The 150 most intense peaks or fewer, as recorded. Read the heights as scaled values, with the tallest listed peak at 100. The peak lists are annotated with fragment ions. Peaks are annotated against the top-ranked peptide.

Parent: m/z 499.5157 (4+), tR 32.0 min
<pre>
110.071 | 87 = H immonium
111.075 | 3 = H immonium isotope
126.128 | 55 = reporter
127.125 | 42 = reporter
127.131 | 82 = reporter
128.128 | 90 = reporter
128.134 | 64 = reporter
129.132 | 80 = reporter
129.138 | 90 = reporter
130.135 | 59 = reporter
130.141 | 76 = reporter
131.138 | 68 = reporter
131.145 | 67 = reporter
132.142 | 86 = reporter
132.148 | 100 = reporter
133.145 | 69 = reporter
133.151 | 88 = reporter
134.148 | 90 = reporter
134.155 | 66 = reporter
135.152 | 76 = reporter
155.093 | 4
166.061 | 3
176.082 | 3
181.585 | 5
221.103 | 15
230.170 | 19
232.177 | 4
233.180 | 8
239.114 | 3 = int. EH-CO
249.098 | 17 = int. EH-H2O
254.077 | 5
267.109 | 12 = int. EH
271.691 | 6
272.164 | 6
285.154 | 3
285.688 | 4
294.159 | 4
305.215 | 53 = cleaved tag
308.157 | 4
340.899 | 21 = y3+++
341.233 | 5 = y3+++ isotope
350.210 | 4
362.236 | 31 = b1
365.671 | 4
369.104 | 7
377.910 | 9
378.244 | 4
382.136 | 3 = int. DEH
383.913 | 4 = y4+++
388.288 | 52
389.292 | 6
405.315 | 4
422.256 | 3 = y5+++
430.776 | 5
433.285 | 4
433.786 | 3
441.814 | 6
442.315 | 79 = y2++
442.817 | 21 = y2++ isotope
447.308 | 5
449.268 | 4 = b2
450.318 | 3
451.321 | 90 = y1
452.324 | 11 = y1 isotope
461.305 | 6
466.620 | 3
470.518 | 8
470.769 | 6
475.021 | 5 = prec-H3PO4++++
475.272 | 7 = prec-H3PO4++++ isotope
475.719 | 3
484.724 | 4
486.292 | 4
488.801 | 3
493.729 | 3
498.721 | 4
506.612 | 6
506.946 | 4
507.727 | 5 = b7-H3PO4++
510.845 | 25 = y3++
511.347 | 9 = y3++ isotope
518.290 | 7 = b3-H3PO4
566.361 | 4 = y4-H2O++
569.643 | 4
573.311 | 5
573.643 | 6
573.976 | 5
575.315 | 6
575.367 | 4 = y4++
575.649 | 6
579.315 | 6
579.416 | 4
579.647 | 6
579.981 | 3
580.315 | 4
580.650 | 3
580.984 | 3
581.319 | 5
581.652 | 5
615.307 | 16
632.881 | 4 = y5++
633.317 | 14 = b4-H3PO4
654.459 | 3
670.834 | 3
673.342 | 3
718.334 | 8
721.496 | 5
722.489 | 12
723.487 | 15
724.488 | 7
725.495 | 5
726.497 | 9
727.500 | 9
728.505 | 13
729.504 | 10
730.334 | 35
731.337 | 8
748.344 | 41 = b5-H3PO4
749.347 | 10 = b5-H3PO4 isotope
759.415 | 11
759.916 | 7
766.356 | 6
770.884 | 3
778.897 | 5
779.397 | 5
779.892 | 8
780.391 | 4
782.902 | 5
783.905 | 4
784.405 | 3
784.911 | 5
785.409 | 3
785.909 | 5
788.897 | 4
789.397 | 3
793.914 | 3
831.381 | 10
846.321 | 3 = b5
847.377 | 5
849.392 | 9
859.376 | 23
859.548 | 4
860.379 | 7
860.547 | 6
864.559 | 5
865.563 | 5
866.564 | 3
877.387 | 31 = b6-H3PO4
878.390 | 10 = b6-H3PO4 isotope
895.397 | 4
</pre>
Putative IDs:
#1 (tmtpro)-GSS(ph)DDEHK(tmtpro)K(tmtpro) 95%
Modifications: a TMTpro tag on the N-terminus, phosphorylation on S3, a TMTpro tag on K8 and a TMTpro tag on K9; Theoretical neutral mass: 1994.0292 Da; Cleavages seen: 7 of 8; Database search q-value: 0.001; From protein: NLI interacting factor-like phosphatase, putative (PF3D7_0515900, Q8I3U9); Residues: 307-315; Observed mass: 1994.034 Da; Residues whose order the peaks leave open: S3-D4

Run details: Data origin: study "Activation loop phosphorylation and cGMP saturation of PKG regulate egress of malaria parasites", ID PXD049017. The sample originates from Plasmodium falciparum 3D7. Sample details: strain: 3D7; material: schizonts; treatment: compound 2 for 2 h then washout for 15 min; extract: phosphopeptides (SMOAC TiO2 and Fe-NTA), high pH reversed-phase fraction; tmt mix: PKG-GFP control, pkg T695A and pkg T695E lines (rapamycin treated), 3 biological x 2 technical replicates; fraction: 4. Digestion: trypsin. MS/MS on Orbitrap Eclipse, fragmentation by HCD.